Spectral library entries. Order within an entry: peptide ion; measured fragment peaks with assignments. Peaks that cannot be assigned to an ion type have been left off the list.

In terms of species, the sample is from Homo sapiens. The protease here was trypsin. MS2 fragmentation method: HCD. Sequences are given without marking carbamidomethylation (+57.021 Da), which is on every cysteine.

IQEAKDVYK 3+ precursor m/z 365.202
	101.071 -> 49 "immonium Q"
	102.055 -> 70 "immonium E"
	129.102 -> 999 "y1-H2O"
	130.086 -> 420 "y1-NH3"
	136.076 -> 627 "immonium Y"
	147.113 -> 435 "y1"
	187.108 -> 66 "int(DV-CO)"
	200.139 -> 82 "int(AK)"
	215.103 -> 34 "int(DV)"
	230.114 -> 47 "int(QE-CO)"
	240.098 -> 71 "int(QE-H2O)"
	242.150 -> 59 "b2"
	258.109 -> 47 "int(QE)"
	292.165 -> 52 "y2-H2O"
	310.176 -> 263 "y2"
	315.166 -> 55 "int(AKD)"
	343.198 -> 33 "a3"
	362.206 -> 47 "y6^2"
	371.194 -> 38 "b3"
	409.246 -> 86 "y3"
	414.236 -> 43 "int(AKDV)"
	417.724 -> 61 "y7-H2O^2"
	481.751 -> 109 "y8-H2O^2"
	482.245 -> 167 "y8-NH3^2"
	506.263 -> 35 "y4-H2O"
	524.272 -> 155 "y4"
	652.370 -> 59 "y5"
	723.404 -> 82 "y6"
ID confidence: firm, 99%

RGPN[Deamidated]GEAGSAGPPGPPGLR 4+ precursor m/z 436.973
	102.055 -> 168 "immonium E"
	112.087 -> 51 "immonium R-NH3"
	127.087 -> 272 "int(GP-CO)"
	129.066 -> 52 "int(AG)"
	145.061 -> 51 "int(GS)"
	155.081 -> 330 "int(GP)"
	157.109 -> 61 "y1-H2O"
	158.092 -> 62 "y1-NH3"
	175.119 -> 258 "y1"
	187.071 -> 54 "int(GE)"
	195.113 -> 47 "int(PP)"
	197.103 -> 54 "b2-NH3"
	198.087 -> 148 "int(AGS-H2O)"
	214.130 -> 150 "b2"
	216.098 -> 50 "int(AGS)"
	226.117 -> 53 "int(AGP)"
	252.134 -> 161 "int(GPP)"
	268.166 -> 54 "int(PGL)"
	270.168 -> 202 "y5^2"
	309.156 -> 62 "int(GPPG)"
	345.224 -> 91 "y3"
	347.205 -> 137 "y7^2"
	395.732 -> 233 "y8^2"
	405.182 -> 66 "b9-H2O^2"
	409.181 -> 91 "b4-NH3"
	425.251 -> 130 "y4-NH3"
	426.208 -> 612 "b4"
	442.277 -> 854 "y4"
	455.236 -> 94 "a5"
	483.230 -> 415 "b5"
	522.305 -> 78 "y5-NH3"
	539.330 -> 295 "y5"
	584.278 -> 254 "a6"
	594.260 -> 49 "b6-H2O"
	596.351 -> 360 "y6"
	612.273 -> 674 "b6"
	655.313 -> 68 "a7"
	676.379 -> 48 "y7-NH3"
	683.310 -> 89 "b7"
	693.403 -> 999 "y7"
	740.328 -> 144 "b8"
	790.455 -> 151 "y8"
	809.351 -> 175 "b9-H2O"
	827.362 -> 92 "b9"
	847.477 -> 116 "y9"
	937.410 -> 127 "b11-H2O"
	955.421 -> 116 "b11"
ID confidence: firm, 99%

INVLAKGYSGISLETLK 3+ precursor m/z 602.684
	129.102 -> 563 "y1-H2O"
	130.086 -> 91 "y1-NH3"
	136.076 -> 118 "immonium Y"
	147.113 -> 186 "y1"
	173.128 -> 112 "int(IS-CO)"
	183.113 -> 205 "int(IS-H2O)"
	185.165 -> 86 "int(VL-CO)"
	186.124 -> 167 "int(KG)"
	200.139 -> 282 "a2"
	201.123 -> 114 "int(IS)"
	211.107 -> 187 "b2-NH3"
	213.160 -> 129 "int(VL)"
	214.118 -> 173 "int(NV)"
	228.134 -> 999 "b2"
	260.197 -> 101 "y2"
	327.202 -> 391 "b3"
	361.243 -> 189 "y3"
	370.243 -> 48 "int(LAKG)"
	398.241 -> 92 "int(NVLA)"
	472.278 -> 65 "y4-H2O"
	490.288 -> 178 "y4"
	648.363 -> 322 "y12^2"
	683.882 -> 359 "y13^2"
	690.403 -> 790 "y6"
	740.425 -> 413 "y14^2"
	740.924 -> 457 "y14^2 isotope"
	789.958 -> 391 "y15^2"
	790.461 -> 518 "y15^2 isotope"
	803.487 -> 55 "y7"
	838.471 -> 50 "y16-NH3^2"
	838.969 -> 75 "y16-NH3^2 isotope"
	846.980 -> 298 "y16^2"
	847.480 -> 475 "y16^2 isotope"
	860.508 -> 216 "y8"
	947.537 -> 263 "y9"
	986.530 -> 75 "b10-NH3"
	1003.548 -> 71 "b10"
	1110.609 -> 105 "y10"
	1149.612 -> 67 "y11-H2O"
	1167.626 -> 538 "y11"
	1366.765 -> 60 "y13"
	1367.770 -> 61 "y13 isotope"
ID confidence: firm, 99%

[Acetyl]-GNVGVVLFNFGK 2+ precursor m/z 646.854
	120.082 -> 147 "immonium F"
	129.103 -> 127 "y1-H2O"
	130.087 -> 49 "y1-NH3"
	147.114 -> 58 "y1"
	185.166 -> 73 "int(VL-CO)"
	186.124 -> 102 "y2-H2O"
	204.135 -> 186 "y2"
	213.161 -> 47 "int(VL)"
	214.083 -> 992 "b2"
	256.166 -> 76 "int(VGV)"
	262.120 -> 113 "int(FN)"
	285.157 -> 803 "a3"
	296.125 -> 91 "b3-NH3"
	313.152 -> 777 "b3"
	351.204 -> 244 "y3"
	353.146 -> 134 "b4-NH3"
	370.174 -> 999 "b4"
	375.204 -> 59 "int(LFN)"
	441.248 -> 45 "a5"
	448.221 -> 87 "y4-NH3"
	465.248 -> 209 "y4"
	469.243 -> 325 "b5"
	568.311 -> 86 "b6"
	612.317 -> 370 "y5"
	725.400 -> 294 "y6"
	824.470 -> 256 "y7"
	923.536 -> 73 "y8"
	980.561 -> 354 "y9"
ID confidence: firm, 99%

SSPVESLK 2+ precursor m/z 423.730
	129.102 -> 136 "y1-H2O"
	130.086 -> 31 "y1-NH3"
	147.076 -> 250 "a2"
	147.113 -> 100 "y1"
	169.133 -> 151 "int(PV-CO)"
	175.070 -> 153 "b2"
	197.128 -> 83 "int(PV)"
	260.196 -> 23 "y2"
	326.169 -> 57 "int(PVE)"
	336.698 -> 999 "y6^2"
	347.228 -> 56 "y3"
	380.216 -> 26 "y7^2"
	413.200 -> 71 "int(SPVE)"
	414.727 -> 32 "p-H2O^2"
	458.262 -> 26 "y4-H2O"
	476.269 -> 213 "y4"
	575.336 -> 235 "y5"
	672.390 -> 644 "y6"
ID confidence: firm, 99%

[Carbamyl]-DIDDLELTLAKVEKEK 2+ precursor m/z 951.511
	129.102 -> 330 "y1-H2O"
	130.086 -> 74 "y1-NH3"
	147.113 -> 125 "y1"
	200.140 -> 91 "int(AK)"
	201.123 -> 350 "int(ID-CO)"
	215.139 -> 124 "int(LT)"
	229.118 -> 396 "int(ID)"
	231.061 -> 74 "int(DD)"
	243.134 -> 151 "int(LE)"
	258.145 -> 259 "y2-H2O"
	272.124 -> 393 "b2"
	276.155 -> 161 "y2"
	344.145 -> 999 "int(IDD)"
	357.213 -> 73 "int(KVE)"
	358.161 -> 120 "int(DLE)"
	369.140 -> 89 "b3-H2O"
	387.151 -> 197 "b3"
	404.250 -> 256 "y3"
	473.188 -> 163 "int(DDLE)"
	484.167 -> 94 "b4-H2O"
	502.178 -> 936 "b4"
	515.282 -> 96 "y4-H2O"
	533.293 -> 315 "y4"
	587.267 -> 78 "a5"
	615.262 -> 399 "b5"
	632.361 -> 290 "y5"
	644.381 -> 87 "y11^2"
	700.924 -> 80 "y12^2"
	744.304 -> 195 "b6"
	760.456 -> 313 "y6"
	831.493 -> 453 "y7"
	942.997 -> 112 "p-NH3^2"
	944.578 -> 377 "y8"
	1045.625 -> 684 "y9"
	1158.708 -> 519 "y10"
	1269.740 -> 117 "y11-H2O"
	1287.752 -> 568 "y11"
	1400.830 -> 162 "y12"
	1515.867 -> 126 "y13"
	1630.891 -> 153 "y14"
ID confidence: firm, 99%